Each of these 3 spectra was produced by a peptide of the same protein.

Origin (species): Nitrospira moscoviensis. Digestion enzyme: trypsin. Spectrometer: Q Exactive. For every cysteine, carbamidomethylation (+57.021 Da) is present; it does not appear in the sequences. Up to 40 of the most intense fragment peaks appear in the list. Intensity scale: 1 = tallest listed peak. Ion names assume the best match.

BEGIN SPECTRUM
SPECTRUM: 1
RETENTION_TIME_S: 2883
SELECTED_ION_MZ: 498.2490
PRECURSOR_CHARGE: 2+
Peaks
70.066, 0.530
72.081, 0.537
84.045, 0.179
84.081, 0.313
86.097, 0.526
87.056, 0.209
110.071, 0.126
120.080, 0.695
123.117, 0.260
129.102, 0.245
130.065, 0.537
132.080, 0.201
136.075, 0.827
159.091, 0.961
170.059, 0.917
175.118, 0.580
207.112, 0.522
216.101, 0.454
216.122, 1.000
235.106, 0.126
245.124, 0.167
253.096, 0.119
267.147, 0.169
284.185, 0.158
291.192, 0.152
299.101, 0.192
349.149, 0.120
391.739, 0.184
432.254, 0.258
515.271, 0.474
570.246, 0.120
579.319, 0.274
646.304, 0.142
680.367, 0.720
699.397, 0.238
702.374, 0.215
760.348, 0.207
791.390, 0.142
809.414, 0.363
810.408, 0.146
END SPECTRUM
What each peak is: imm(V) at 72.081; imm(E-H2O) at 84.045; imm(F) at 120.080; imm(W) at 159.091; y(1) at 175.118; y(2)-NH3 at 245.124; y(4) at 432.254; y(5) at 579.319; y(6) at 680.367; y(7)-H2O at 791.390; y(7) at 809.414
Call: WETFAVSR (confidence 0.99)
Likely co-fragmented peptide: AYNMPGWR [z=2] - b(2) at 235.106; b(3) at 349.149; y(4) at 515.271; y(5) at 646.304; y(6) at 760.348

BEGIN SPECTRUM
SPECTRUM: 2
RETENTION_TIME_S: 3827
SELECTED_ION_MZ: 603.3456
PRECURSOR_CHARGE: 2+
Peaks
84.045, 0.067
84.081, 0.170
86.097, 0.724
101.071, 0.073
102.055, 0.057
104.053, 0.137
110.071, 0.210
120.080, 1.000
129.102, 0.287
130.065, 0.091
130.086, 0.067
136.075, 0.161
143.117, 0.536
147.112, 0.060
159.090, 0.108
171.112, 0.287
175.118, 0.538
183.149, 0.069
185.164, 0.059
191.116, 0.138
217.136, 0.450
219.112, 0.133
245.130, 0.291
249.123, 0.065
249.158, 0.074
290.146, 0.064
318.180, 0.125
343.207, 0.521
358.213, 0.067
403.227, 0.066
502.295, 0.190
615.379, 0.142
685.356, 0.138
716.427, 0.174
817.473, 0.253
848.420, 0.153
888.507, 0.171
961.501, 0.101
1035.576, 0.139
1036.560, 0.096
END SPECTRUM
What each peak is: imm(L/I) at 86.097; imm(F) at 120.080; a(2) at 143.117; b(2) at 171.112; y(1) at 175.118; internal FA-CO at 191.116; internal FA at 219.112; y(2) at 290.146; b(3) at 318.180; y(3) at 403.227; y(4) at 502.295; y(5) at 615.379; y(6) at 716.427; y(7) at 817.473; y(8) at 888.507; y(9) at 1035.576
Call: AVFATTLVIDR (confidence 0.99)

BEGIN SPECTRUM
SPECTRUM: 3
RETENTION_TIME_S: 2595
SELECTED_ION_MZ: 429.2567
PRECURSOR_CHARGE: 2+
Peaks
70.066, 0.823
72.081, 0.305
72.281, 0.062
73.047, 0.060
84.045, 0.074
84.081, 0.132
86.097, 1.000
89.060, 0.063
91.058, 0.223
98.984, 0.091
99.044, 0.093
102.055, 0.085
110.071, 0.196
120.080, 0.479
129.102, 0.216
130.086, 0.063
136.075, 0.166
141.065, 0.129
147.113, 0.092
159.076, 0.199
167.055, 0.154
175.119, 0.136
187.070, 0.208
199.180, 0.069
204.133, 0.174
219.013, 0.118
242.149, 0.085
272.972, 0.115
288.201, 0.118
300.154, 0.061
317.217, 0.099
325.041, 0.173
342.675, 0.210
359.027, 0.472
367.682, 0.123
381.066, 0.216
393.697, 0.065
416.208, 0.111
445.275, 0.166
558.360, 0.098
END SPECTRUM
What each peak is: imm(E-H2O) at 84.045; imm(K-NH3) at 84.081; imm(L/I) at 86.097; imm(E) at 102.055; y(1)-H2O at 129.102; y(1)-NH3 at 130.086; y(1) at 147.113; a(2) at 159.076; b(2) at 187.070; y(2) at 204.133; internal LGA at 242.149; b(3) at 300.154; y(3) at 317.217; y(5) at 445.275; y(6) at 558.360
Call: GELLGALGK (confidence 0.99)

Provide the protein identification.
Aminopeptidase (NITMOv2_0271, A0A0K2G701).

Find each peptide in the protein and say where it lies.
AVFATTLVIDR (202-212), WETFAVSR (397-404), GELLGALGK (699-707).

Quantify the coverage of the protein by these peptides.
Sequence coverage: 28/901 residues, 3%.